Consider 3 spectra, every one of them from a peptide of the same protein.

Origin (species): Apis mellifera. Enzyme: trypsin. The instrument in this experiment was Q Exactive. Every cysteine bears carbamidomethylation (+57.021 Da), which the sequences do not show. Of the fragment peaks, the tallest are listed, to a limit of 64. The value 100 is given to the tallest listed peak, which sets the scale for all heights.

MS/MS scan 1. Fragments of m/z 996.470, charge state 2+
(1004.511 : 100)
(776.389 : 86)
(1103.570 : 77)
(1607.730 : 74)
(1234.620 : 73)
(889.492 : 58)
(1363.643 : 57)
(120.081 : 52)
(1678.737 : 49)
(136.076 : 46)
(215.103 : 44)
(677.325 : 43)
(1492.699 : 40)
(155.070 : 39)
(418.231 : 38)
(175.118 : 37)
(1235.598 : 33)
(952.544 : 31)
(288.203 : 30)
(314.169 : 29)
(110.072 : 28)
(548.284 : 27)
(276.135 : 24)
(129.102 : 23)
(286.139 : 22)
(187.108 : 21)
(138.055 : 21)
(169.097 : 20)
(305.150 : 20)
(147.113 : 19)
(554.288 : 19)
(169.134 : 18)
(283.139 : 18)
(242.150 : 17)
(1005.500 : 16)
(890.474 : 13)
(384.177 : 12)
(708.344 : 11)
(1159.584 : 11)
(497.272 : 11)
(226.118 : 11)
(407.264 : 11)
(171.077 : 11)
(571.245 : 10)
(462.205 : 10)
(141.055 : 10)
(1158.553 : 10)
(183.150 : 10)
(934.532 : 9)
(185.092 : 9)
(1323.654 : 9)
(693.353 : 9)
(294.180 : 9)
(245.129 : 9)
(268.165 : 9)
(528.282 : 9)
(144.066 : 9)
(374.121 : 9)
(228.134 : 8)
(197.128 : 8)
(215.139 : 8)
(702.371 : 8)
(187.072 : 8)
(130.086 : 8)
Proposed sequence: VDVADEEMVDLVEMELR (near certain, 99%)
Assigned peaks:
- 175.118: y1+
- 187.072: internal AD
- 187.108: a2+
- 215.103: b2+
- 286.139: internal DVA
- 288.203: y2+
- 314.169: b3+
- 548.284: y4+
- 677.325: y5+
- 776.389: y6+
- 889.492: y7+
- 1004.511: y8+
- 1103.570: y9+
- 1234.620: y10+
- 1363.643: y11+
- 1492.699: y12+
- 1607.730: y13+
- 1678.737: y14+

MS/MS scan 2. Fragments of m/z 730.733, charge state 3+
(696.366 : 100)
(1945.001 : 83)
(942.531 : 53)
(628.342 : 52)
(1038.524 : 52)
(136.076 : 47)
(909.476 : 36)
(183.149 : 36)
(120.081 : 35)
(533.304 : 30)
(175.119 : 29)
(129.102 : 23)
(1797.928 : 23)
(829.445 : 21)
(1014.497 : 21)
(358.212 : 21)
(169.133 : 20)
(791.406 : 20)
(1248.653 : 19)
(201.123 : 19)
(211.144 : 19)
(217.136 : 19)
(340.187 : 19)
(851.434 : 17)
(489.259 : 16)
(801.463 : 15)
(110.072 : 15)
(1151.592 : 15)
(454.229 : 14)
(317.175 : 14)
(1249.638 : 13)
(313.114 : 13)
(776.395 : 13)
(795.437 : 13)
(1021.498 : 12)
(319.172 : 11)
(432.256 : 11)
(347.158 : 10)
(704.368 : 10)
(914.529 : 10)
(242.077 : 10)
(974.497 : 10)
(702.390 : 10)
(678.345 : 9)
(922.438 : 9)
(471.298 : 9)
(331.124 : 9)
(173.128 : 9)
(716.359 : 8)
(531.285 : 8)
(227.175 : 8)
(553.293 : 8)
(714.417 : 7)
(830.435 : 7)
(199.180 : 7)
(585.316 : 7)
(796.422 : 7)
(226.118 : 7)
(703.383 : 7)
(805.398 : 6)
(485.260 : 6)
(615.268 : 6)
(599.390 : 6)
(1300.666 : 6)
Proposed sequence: DLDKPFLLPIENVYTISGR (near certain, 99%)
Assigned peaks:
- 120.081: F immonium
- 136.076: Y immonium
- 175.119: y1+
- 183.149: internal LP-CO
- 199.180: internal LL-CO
- 201.123: a2+
- 211.144: internal LP
- 227.175: internal LL
- 319.172: y3+
- 340.187: internal PIE
- 358.212: internal PFL
- 432.256: y4+
- 454.229: b4-H2O+
- 471.298: internal PFLL
- 533.304: y5+
- 553.293: internal PIENV
- 696.366: y6+
- 716.359: b6+
- 795.437: y7+
- 829.445: b7+
- 909.476: y8+
- 914.529: a8+
- 942.531: b8+
- 1021.498: y9-NH3+
- 1038.524: y9+
- 1151.592: y10+
- 1248.653: y11+

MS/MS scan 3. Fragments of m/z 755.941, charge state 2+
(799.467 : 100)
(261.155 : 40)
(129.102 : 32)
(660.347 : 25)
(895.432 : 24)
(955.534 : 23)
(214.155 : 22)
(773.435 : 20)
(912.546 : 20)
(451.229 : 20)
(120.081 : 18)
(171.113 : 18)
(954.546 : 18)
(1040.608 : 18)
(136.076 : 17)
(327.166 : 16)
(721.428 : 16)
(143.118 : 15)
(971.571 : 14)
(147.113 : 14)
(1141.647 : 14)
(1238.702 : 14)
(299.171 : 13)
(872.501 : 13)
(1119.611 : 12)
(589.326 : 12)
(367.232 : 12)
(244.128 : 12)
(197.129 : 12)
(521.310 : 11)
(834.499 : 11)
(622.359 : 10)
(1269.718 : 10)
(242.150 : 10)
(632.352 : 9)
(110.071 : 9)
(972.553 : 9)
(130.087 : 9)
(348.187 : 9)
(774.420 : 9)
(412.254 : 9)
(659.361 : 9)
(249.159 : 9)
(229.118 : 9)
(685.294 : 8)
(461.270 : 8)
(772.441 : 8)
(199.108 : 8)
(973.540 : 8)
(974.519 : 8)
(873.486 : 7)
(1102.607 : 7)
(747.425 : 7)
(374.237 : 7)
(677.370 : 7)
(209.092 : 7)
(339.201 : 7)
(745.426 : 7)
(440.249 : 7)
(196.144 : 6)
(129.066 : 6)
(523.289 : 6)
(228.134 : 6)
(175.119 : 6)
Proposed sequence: QIGIQHIVTFINK (near certain, 99%)
Assigned peaks:
- 110.071: H immonium
- 120.081: F immonium
- 129.102: y1-H2O+
- 130.087: y1-NH3+
- 143.118: internal IG-CO
- 147.113: y1+
- 171.113: internal IG
- 214.155: a2+
- 228.134: internal IN
- 242.150: b2+
- 244.128: y2-NH3+
- 261.155: y2+
- 299.171: b3+
- 374.237: y3+
- 412.254: b4+
- 521.310: y4+
- 523.289: b5-NH3+
- 622.359: y5+
- 659.361: b6-H2O+
- 660.347: b6-NH3+
- 677.370: b6+
- 721.428: y6+
- 747.425: p-NH3++
- 772.441: b7-H2O+
- 773.435: b7-NH3+
- 834.499: y7+
- 872.501: b8-NH3+
- 954.546: y8-NH3+
- 971.571: y8+
- 972.553: b9-H2O+
- 973.540: b9-NH3+
- 1119.611: b10-H2O+
- 1269.718: y11+

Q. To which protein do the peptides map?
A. Elongation factor Tu (408328, A0A7M7R6B3).

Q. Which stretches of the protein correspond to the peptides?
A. QIGIQHIVTFINK (175-187), VDVADEEMVDLVEMELR (188-204), DLDKPFLLPIENVYTISGR (257-275).

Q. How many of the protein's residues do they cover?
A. Coverage: 49 of 469 residues, 10%.